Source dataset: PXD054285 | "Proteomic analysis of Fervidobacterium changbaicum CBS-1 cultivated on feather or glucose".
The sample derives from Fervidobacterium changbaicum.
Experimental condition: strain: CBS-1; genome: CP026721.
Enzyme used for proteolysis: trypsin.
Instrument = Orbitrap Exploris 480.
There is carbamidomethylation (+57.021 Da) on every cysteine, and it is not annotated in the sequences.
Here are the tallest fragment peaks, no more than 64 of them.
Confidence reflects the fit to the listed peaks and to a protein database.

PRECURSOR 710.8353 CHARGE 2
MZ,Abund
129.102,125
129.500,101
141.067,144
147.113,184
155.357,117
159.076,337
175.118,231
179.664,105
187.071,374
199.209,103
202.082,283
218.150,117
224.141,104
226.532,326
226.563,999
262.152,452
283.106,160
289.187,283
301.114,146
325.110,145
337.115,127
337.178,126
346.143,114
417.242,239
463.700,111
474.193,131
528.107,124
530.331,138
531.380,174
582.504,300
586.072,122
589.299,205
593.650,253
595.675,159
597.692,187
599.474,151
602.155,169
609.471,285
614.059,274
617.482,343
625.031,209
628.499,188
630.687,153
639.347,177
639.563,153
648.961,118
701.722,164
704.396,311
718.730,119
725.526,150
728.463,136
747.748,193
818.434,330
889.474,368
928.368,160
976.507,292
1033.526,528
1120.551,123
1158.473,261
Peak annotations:
- 147.113: y1
- 218.150: y2
- 289.187: y3
- 417.242: y4
- 530.331: y5
- 704.396: y7
- 818.434: y8
- 889.474: y9
- 976.507: y10
- 1033.526: y11
- 1120.551: y12
- 187.071: b2
- 301.114: b3
- 129.102: y1-H2O
- 283.106: b3-H2O
- 159.076: a2
Possible peptides: {"GENSGSANSSLQAAK": "99%"}
Theoretical neutral mass: 1419.6590 Da
Mass error: -2.1 ppm
Explained intensity: 32%
Cleavages seen: 12 of 14
From protein: GLUG domain-containing protein (CBS1_07545, A0ABX5QT97)